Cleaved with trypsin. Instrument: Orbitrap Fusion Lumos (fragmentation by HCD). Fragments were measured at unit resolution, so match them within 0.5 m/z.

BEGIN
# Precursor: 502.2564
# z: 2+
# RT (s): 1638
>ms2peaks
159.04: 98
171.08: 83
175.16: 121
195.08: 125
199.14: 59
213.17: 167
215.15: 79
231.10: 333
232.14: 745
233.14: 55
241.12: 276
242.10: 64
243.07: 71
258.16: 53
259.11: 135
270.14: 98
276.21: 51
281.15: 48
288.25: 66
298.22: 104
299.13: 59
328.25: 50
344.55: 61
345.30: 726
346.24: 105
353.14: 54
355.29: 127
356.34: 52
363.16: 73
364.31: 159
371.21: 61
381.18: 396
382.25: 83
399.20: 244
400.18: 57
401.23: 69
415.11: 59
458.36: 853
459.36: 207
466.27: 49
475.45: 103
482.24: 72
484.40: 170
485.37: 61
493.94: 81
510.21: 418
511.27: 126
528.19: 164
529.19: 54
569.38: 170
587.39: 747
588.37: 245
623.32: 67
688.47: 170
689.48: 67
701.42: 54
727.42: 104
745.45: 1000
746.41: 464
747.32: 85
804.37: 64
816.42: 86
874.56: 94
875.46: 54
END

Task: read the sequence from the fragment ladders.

Taking the precursor at m/z 502.2564 with its charge of 2+, we get a neutral mass of 1002.498 Da.

From a start of water plus a proton (19.018), the y ions read from the C-terminal end:
y1 175.16: +156.14 = R
y2 232.14: +56.98 = G
y3 345.30: +113.16 = L/I
y4 458.36: +113.06 = L/I
y5 587.39: +129.03 = E
y6 688.47: +101.08 = T
y7 745.45: +56.98 = G
y8 874.56: +129.11 = E
Difference between MH+ and the last y ion: 128.95 = E

The assignment is EEGTELIGR, and calculation gives its mass as 1002.498 Da. Note that the steps do not separate L from I.

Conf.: 99%
Peak identities:
175.16	y1
232.14	y2
345.30	y3
458.36	y4
587.39	y5
688.47	y6
745.45	y7
874.56	y8
259.11	b2
215.15	y2-NH3
328.25	y3-NH3
569.38	y5-H2O
727.42	y7-H2O
241.12	b2-H2O
298.22	b3-H2O
399.20	b4-H2O
528.19	b5-H2O
231.10	a2
288.25	a3
400.18	b4-H2O iso1
459.36	y4 iso1
529.19	b5-H2O iso1
588.37	y5 iso1
689.48	y6 iso1
746.41	y7 iso1
875.46	y8 iso1